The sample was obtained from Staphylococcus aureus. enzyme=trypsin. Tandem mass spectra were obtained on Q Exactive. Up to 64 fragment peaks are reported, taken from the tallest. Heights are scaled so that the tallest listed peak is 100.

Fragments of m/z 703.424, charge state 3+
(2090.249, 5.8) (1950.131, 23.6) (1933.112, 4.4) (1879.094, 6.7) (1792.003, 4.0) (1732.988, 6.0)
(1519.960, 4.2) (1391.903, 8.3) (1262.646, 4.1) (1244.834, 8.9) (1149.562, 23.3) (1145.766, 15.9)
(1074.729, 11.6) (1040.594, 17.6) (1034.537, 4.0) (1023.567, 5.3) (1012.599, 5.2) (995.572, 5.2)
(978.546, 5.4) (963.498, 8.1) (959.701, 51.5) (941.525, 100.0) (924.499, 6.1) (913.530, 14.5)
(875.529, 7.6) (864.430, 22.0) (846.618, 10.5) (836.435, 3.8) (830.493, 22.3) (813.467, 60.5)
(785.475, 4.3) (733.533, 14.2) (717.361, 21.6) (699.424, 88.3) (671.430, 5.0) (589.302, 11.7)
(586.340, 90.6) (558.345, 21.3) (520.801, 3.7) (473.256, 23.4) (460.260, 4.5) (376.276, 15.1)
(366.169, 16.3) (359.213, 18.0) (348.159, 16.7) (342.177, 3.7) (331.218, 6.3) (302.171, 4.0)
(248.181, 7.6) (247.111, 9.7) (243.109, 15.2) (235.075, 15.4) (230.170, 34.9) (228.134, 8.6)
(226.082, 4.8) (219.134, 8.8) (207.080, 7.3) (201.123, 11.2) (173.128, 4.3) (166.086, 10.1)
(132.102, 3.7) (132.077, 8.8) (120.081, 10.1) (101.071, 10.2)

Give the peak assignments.
m/z 376.276: y1 +K[TMT6plex]
m/z 733.533: y2 +K[TMT6plex]
m/z 846.618: y3 +I
m/z 959.701: y4 +L
m/z 1074.729: y5 +D
m/z 1145.766: y6 +A
m/z 1244.834: y7 +V
m/z 1391.903: y8 +F
m/z 1519.960: y9 +Q
m/z 875.529: y11(2+) +TE
m/z 359.213: b1 +[TMT6plex]-E
m/z 460.260: b2 +T
m/z 589.302: b3 +E
m/z 717.361: b4 +Q
m/z 864.430: b5 +F
m/z 963.498: b6 +V
m/z 1034.537: b7 +A
m/z 1149.562: b8 +D
m/z 1262.646: b9 +L
m/z 1732.988: b11 +IK[TMT6plex]
m/z 331.218: a1
m/z 836.435: a5
m/z 101.071: imm Q
m/z 120.081: imm F
m/z 230.170: intact tag

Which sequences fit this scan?
[TMT6plex]-ETEQFVADLIK[TMT6plex]K[TMT6plex]
Conf.: secure, 99%

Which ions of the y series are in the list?
y1, y2, y3, y4, y5, y6, y7, y8, y9 and y11.

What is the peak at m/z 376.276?
m/z 376.276 is identified as y1, representing the last residue (K), charge 1+.

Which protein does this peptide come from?
RNA-binding transcriptional accessory protein (AS572_13410, A0AAP7YS78), residues 383 to 394; it is shared, with other genes numbering 15.

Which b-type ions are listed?
b1, b2, b3, b4, b5, b6, b7, b8, b9 and b11.